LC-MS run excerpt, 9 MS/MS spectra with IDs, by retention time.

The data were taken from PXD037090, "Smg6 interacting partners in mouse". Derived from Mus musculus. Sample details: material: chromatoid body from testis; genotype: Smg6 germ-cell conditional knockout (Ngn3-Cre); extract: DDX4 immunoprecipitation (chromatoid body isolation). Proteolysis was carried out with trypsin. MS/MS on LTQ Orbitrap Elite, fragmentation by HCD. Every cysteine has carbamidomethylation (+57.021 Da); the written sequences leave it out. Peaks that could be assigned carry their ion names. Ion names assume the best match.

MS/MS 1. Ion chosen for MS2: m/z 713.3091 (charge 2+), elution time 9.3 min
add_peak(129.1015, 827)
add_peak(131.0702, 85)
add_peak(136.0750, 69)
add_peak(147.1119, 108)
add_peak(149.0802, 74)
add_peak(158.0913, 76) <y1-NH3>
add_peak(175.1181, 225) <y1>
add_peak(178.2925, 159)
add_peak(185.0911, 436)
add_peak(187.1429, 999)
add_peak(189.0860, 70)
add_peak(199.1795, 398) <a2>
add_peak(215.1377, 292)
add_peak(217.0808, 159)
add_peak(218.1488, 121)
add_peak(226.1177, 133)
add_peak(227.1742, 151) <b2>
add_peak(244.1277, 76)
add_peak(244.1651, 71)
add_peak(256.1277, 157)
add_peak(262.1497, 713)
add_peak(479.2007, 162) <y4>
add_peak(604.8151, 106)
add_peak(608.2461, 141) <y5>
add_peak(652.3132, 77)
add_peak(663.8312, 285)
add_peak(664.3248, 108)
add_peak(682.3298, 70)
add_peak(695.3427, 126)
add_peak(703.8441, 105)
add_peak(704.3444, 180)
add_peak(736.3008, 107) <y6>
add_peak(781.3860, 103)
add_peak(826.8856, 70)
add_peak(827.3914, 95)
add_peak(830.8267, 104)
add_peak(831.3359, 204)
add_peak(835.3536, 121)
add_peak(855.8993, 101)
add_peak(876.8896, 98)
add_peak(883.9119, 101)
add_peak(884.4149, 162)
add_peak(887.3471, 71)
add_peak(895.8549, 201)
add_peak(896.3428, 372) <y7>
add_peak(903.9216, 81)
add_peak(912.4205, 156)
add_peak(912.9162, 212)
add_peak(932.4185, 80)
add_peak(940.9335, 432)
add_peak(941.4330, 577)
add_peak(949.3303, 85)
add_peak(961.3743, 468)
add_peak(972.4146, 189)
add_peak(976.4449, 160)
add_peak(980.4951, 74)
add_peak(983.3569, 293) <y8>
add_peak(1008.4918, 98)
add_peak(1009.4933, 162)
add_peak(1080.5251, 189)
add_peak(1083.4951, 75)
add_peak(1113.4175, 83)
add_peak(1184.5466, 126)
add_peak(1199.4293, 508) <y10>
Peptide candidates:
1. LLSESCQESCGR (0.99)
Chemical formula: C54H92N18O23S2
Precursor error: +0.9 ppm
Matched intensity: 19%
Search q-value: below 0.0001

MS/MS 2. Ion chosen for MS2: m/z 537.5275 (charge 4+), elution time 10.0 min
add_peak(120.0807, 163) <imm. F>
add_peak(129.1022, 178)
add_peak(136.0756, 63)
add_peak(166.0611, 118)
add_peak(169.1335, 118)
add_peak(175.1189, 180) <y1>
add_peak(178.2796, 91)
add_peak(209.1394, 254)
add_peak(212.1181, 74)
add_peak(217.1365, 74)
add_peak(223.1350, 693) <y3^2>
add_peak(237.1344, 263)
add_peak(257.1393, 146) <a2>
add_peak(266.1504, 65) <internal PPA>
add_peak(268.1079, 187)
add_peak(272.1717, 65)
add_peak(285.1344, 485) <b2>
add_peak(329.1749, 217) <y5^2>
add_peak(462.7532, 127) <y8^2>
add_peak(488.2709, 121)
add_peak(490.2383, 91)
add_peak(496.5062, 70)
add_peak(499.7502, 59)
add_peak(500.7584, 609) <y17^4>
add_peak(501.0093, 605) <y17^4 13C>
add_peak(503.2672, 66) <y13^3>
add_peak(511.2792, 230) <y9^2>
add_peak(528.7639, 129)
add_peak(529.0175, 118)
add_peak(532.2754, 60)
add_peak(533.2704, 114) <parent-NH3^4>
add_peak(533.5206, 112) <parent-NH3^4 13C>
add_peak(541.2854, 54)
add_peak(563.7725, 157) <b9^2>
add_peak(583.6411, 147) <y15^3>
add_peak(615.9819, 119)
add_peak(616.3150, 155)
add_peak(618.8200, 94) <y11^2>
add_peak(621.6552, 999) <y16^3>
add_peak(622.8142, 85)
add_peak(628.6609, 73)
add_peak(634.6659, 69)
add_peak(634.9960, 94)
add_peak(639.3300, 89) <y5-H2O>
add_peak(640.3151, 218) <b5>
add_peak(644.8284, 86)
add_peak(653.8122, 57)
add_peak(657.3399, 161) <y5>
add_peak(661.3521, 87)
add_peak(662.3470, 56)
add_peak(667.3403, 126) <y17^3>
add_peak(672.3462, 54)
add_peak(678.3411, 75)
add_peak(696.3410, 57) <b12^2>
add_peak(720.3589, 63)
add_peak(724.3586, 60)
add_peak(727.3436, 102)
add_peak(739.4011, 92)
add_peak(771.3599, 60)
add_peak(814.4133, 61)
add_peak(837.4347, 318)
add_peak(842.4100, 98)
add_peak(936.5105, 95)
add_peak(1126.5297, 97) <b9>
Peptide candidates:
1. FHNQLRDSQPPAVPDNRR (0.99)
Chemical formula: C91H143N33O28
Precursor error: +1.3 ppm
Matched intensity: 59%
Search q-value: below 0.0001

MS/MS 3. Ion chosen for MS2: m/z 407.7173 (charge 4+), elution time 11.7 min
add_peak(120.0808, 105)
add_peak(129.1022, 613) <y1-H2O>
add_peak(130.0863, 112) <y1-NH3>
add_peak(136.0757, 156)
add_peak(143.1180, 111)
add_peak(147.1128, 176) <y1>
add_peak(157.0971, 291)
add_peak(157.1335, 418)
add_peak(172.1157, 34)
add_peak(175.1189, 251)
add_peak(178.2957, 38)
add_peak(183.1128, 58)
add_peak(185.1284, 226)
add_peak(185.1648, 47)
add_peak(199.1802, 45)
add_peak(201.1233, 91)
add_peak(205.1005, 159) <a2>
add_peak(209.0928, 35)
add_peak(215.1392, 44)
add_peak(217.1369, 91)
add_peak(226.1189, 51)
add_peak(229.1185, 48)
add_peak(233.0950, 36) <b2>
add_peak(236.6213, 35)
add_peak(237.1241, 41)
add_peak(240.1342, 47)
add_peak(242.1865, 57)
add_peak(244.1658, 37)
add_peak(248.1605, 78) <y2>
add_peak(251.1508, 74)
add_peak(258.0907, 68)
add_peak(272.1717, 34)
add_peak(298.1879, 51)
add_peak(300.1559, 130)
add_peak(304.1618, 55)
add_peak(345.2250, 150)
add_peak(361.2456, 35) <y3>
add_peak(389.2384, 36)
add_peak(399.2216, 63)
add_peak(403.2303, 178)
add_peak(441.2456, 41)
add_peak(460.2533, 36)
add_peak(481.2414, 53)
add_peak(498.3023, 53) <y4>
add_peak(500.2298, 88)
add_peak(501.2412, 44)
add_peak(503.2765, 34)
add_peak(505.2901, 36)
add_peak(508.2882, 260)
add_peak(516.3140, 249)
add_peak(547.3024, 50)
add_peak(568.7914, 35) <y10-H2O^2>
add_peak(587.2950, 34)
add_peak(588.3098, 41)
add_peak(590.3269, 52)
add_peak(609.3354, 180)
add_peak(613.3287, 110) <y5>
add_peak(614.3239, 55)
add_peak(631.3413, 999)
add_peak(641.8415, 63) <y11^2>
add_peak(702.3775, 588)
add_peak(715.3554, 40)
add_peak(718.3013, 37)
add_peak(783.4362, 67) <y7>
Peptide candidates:
1. TMLKENQGLDHLTK (0.90)
Chemical formula: C69H118N20O23S
Precursor error: +0.1 ppm
Matched intensity: 20%
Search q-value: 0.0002

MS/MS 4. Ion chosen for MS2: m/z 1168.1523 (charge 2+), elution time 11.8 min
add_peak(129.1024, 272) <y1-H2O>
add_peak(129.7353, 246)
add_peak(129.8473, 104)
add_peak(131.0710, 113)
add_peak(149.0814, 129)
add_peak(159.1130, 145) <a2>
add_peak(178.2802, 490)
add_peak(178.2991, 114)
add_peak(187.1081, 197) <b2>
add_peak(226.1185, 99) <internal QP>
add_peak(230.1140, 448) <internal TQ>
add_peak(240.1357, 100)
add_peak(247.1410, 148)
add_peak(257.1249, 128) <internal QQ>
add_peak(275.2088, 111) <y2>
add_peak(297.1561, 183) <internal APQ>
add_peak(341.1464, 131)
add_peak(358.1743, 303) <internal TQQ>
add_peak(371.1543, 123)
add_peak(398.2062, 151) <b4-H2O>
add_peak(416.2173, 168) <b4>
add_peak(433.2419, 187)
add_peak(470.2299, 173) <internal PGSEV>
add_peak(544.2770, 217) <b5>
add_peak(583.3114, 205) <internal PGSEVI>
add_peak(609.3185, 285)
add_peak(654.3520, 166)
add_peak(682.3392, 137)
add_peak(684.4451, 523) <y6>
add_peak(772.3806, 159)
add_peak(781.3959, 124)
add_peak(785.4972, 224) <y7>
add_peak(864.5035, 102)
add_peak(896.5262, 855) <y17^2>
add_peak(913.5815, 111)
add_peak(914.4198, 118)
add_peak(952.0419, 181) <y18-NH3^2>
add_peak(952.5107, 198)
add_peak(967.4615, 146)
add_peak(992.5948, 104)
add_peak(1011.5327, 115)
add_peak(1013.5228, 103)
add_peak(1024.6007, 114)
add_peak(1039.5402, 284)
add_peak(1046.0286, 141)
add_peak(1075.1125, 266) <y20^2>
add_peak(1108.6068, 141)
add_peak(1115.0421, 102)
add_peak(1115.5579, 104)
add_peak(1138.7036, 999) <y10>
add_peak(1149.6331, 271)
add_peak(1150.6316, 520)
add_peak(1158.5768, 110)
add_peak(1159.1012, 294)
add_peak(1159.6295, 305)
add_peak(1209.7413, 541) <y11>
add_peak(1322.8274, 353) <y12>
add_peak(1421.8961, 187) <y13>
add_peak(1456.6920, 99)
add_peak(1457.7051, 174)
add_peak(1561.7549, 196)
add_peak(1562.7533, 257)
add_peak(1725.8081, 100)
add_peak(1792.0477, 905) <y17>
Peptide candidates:
1. SVTQQPGSEVIAPQKTPAQLKK (0.99)
Chemical formula: C102H175N29O33
Precursor error: -0.3 ppm
Matched intensity: 53%
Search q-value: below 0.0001

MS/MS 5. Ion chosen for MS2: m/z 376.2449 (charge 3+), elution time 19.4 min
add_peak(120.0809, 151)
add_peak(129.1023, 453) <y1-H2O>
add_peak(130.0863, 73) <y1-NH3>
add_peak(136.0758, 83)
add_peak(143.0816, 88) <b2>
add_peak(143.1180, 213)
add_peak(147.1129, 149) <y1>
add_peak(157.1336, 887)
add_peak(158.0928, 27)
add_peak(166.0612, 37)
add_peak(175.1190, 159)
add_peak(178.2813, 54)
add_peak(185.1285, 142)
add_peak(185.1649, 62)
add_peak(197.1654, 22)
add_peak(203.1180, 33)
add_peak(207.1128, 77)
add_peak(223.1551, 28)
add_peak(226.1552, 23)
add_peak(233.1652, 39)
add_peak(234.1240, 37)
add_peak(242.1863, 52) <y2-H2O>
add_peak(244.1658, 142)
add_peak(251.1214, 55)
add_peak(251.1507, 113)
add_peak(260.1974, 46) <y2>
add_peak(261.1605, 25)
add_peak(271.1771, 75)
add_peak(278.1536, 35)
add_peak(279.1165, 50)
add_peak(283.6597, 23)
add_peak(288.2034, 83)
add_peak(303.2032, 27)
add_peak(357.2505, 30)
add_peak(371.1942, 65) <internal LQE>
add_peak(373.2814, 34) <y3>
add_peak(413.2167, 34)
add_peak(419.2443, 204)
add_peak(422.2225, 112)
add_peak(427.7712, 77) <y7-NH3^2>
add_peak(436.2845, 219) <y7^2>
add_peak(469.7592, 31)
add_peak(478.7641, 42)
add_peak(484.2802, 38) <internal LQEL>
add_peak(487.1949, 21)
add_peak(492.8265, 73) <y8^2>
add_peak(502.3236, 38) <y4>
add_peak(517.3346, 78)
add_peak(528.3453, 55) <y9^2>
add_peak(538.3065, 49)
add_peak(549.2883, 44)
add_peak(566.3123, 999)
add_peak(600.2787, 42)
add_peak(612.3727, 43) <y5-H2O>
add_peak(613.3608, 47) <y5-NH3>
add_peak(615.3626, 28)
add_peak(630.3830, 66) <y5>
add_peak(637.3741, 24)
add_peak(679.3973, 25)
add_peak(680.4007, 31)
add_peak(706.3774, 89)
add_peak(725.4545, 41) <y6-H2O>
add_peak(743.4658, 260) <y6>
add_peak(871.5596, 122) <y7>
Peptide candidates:
1. AAIKLQELLK (0.99)
Chemical formula: C52H95N13O14
Precursor error: +0.6 ppm
Matched intensity: 31%
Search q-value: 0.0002

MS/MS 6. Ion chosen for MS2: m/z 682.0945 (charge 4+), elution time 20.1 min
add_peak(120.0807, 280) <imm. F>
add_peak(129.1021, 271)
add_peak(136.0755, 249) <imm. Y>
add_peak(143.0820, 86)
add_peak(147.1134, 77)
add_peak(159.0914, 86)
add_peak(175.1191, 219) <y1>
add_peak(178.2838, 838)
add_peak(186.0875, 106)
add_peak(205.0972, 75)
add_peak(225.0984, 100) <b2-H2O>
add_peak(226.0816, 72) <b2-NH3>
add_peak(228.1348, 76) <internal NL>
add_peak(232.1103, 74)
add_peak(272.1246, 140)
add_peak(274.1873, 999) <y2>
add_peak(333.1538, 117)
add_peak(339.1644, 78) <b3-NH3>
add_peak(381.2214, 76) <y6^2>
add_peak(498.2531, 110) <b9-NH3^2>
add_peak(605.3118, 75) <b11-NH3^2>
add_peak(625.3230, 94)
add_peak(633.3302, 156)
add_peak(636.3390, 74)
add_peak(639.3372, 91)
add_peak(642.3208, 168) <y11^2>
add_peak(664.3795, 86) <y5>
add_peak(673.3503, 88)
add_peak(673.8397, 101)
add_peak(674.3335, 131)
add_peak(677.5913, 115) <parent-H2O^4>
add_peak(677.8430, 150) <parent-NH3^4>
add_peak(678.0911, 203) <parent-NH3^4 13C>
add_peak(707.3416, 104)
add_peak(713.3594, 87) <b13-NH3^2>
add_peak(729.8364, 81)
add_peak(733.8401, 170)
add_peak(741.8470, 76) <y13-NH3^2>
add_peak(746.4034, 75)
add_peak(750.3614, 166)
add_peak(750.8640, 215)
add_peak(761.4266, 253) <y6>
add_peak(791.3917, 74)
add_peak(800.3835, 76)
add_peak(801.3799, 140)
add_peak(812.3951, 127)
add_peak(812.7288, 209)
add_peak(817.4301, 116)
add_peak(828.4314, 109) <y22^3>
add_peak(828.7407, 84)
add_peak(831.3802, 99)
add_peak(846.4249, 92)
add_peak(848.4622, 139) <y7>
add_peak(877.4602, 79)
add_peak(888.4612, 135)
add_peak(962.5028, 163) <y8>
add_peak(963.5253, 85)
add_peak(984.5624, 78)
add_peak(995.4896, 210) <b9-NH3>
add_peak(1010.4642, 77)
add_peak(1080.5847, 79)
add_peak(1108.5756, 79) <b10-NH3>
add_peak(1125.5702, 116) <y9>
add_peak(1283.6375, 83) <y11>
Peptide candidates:
1. QNLLDRTGNITSEGTYNSPFKDVR (0.90)
Chemical formula: C116H185N35O41
Precursor error: +0.8 ppm
Matched intensity: 47%
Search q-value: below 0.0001

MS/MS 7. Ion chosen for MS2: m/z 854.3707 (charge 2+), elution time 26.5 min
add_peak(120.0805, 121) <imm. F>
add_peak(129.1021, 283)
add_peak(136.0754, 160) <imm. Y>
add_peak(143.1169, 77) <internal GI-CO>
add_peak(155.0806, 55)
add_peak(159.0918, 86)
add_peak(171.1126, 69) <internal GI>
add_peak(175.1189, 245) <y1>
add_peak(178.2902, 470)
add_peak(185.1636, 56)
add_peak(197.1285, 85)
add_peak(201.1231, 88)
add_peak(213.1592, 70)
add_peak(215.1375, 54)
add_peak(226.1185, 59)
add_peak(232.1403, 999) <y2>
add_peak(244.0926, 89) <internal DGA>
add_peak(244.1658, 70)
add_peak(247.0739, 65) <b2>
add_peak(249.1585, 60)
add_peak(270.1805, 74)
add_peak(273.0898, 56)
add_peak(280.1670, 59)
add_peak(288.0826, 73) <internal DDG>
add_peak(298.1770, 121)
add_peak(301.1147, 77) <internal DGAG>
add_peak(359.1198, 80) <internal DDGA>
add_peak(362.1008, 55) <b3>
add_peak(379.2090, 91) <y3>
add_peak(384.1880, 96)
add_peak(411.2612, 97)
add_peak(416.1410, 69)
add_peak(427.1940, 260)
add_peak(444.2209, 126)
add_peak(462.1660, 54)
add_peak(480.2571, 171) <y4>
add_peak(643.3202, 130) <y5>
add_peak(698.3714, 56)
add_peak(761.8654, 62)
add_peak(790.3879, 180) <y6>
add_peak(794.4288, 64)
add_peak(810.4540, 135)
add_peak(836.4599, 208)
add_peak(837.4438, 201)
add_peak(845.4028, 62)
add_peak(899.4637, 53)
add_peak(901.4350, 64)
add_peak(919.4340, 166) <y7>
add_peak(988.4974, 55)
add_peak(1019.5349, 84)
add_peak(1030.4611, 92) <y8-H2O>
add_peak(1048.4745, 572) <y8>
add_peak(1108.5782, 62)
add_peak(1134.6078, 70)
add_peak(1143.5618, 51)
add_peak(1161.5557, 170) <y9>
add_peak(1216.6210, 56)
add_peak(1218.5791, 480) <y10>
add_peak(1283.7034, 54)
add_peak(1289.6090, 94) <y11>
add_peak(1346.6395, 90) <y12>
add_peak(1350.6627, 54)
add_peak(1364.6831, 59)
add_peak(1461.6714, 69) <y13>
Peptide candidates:
1. MDDGAGIEEFYTFGR (0.99)
Chemical formula: C75H106N18O26S
Precursor error: +1.3 ppm
Matched intensity: 53%
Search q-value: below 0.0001

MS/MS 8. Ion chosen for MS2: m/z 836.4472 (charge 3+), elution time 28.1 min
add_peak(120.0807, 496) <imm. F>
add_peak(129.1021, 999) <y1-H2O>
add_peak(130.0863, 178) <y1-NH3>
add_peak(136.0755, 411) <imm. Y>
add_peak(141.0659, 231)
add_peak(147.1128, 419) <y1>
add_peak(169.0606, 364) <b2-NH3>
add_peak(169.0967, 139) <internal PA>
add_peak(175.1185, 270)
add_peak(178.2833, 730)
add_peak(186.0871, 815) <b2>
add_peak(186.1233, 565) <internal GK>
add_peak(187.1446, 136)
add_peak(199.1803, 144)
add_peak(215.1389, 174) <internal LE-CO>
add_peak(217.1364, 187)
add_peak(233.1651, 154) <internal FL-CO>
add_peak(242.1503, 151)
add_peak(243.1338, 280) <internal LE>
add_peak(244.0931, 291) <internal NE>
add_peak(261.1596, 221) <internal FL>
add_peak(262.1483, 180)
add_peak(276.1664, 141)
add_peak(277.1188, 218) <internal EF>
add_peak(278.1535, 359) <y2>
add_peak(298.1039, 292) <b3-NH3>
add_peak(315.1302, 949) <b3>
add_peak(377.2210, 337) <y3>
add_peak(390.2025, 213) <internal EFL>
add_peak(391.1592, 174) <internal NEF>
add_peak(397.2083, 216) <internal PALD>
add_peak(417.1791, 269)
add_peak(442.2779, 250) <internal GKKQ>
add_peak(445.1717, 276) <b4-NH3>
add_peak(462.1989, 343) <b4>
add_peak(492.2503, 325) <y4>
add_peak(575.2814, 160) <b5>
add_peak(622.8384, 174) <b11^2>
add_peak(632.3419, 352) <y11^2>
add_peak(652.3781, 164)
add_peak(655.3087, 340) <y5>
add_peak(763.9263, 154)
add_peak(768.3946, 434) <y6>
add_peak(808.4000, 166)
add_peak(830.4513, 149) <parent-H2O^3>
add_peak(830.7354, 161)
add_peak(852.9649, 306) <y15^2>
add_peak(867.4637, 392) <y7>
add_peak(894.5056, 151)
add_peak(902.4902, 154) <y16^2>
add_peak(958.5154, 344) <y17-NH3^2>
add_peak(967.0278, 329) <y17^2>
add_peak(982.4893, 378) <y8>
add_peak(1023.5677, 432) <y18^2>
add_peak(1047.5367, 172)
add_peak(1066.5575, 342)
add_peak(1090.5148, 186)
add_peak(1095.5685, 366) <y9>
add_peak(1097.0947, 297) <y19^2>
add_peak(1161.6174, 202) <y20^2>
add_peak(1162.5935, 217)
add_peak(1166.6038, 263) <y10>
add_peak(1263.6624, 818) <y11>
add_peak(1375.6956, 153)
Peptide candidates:
1. ANEFLEVGKKQPALDVLYDVMK (0.99)
Chemical formula: C114H183N27O34S
Precursor error: +2.2 ppm
Matched intensity: 78%
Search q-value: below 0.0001

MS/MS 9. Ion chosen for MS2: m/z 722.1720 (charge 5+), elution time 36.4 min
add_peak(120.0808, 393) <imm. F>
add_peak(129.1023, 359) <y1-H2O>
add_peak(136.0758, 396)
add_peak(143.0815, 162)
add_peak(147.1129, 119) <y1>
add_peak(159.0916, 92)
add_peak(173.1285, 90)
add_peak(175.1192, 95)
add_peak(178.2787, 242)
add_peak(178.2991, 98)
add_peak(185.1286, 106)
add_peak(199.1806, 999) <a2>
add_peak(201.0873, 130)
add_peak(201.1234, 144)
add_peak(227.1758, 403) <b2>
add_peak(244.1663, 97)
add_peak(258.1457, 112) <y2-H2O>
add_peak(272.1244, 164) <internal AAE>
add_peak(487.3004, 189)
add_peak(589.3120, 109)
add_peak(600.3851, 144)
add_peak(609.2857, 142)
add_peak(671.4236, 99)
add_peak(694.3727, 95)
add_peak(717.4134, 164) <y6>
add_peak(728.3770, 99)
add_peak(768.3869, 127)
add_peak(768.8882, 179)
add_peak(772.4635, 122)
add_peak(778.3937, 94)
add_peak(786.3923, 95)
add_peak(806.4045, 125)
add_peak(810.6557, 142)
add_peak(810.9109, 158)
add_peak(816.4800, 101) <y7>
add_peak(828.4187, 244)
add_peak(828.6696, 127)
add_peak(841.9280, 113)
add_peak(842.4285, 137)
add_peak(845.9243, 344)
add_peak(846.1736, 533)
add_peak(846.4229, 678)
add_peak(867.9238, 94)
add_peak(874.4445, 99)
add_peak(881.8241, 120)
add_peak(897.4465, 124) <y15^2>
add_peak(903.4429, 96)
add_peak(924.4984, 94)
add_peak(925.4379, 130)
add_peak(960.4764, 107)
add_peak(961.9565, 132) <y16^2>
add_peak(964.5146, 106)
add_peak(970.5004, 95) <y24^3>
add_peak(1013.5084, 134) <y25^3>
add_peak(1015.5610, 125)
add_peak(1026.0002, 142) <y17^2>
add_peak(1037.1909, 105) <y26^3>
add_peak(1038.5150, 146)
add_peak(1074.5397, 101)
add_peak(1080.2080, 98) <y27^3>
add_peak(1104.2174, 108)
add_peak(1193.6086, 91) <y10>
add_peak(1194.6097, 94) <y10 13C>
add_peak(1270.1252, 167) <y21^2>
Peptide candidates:
1. LLAAEAEELKPLFMKEVGCHFDDFVTNLIEK (0.90)
Chemical formula: C164H256N38O49S2
Precursor error: +2.4 ppm
Matched intensity: 36%
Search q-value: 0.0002